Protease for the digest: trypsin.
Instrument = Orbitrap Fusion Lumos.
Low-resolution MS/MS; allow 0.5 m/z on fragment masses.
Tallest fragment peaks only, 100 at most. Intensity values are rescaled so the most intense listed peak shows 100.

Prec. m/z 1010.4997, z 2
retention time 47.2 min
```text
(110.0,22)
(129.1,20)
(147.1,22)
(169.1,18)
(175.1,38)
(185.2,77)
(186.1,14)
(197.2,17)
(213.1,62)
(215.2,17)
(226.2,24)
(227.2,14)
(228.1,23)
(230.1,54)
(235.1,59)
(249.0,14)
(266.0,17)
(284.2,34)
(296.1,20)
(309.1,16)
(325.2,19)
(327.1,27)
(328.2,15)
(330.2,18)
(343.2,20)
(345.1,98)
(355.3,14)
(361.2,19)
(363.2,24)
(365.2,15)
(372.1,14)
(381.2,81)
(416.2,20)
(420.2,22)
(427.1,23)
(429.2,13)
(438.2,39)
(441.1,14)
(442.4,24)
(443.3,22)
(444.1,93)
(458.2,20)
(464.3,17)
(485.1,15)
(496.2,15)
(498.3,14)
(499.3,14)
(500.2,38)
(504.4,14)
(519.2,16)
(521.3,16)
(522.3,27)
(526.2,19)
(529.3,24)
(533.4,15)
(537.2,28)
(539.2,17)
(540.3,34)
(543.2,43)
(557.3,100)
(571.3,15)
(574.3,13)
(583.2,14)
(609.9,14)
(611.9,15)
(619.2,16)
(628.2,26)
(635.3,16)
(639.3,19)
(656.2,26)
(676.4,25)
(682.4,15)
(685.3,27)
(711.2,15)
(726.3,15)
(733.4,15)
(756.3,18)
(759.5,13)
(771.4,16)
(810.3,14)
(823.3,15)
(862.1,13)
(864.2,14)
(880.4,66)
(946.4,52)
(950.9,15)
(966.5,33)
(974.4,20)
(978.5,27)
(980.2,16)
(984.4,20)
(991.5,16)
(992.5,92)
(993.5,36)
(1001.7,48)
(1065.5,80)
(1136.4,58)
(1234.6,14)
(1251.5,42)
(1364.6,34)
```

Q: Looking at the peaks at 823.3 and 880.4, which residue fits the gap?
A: Observed 57.1, residue mass 57.0, matched to glycine (G).

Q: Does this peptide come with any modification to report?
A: Nope.

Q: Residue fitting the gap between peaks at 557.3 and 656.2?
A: Peak-to-peak difference 98.9; matches valine (V), residue mass 99.1.

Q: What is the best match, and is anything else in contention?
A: VINDDVIDAGQGFGTHPHK
Conf.: 0.99

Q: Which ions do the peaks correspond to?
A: 147.1 y1 | 284.2 y2 | 381.2 y3 | 619.2 y5 | 676.4 y6 | 823.3 y7 | 880.4 y8 | 1065.5 y10 | 533.4 y10^2+ | 1136.4 y11 | 1251.5 y12 | 1364.6 y13 | 213.1 b2 | 327.1 b3 | 557.3 b5 | 656.2 b6 | 129.1 y1-18 | 363.2 y3-18 | 500.2 y4-18 | 309.1 b3-18 | 539.2 b5-18 | 540.3 b5-17 | 639.3 b6-17 | 185.2 a2 | 529.3 a5 | 628.2 a6 | 1001.7 precursor-18^2+ | 110.0 immonium H

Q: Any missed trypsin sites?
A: No missed cleavages.

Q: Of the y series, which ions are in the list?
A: y1, y2, y3, y5, y6, y7, y8, y10, y11, y12 and y13.

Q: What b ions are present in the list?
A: b2, b3, b5 and b6.